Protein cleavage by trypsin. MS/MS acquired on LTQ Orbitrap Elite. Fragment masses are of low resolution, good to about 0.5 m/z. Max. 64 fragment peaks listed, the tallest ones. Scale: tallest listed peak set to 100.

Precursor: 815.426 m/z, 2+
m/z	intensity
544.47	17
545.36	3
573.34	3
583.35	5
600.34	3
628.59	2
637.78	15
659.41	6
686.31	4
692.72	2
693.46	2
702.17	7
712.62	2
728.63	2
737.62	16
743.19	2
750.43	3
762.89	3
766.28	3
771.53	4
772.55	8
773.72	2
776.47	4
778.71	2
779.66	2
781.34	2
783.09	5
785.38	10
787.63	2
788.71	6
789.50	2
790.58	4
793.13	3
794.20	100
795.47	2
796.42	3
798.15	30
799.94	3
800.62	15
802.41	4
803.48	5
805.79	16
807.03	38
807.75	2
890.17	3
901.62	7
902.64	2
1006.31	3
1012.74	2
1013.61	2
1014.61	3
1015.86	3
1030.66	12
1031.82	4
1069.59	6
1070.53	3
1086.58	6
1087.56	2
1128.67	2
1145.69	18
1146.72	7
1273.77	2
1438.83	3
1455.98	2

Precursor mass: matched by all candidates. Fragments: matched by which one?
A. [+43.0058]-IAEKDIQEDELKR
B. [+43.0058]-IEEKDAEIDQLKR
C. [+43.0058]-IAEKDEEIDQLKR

Best fit: C
Compare the matched b and y ions: 12 for A, 9 for B and 15 for C.

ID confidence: fairly confident, 90%
Fragment ions: 544.47 (y4), 659.41 (y5), 772.55 (y6), 901.62 (y7), 1030.66 (y8), 1145.69 (y9), 1273.77 (y10), 637.78 (y10^2), 737.62 (y12^2), 600.34 (b5), 1086.58 (b9), 1128.67 (y9-NH3), 583.35 (b5-NH3), 1069.59 (b9-NH3), 1438.83 (b12-NH3), 545.36 (y4 isotope), 773.72 (y6 isotope), 902.64 (y7 isotope), 1031.82 (y8 isotope), 1070.53 (b9-NH3 isotope), 1087.56 (b9 isotope), 1146.72 (y9 isotope)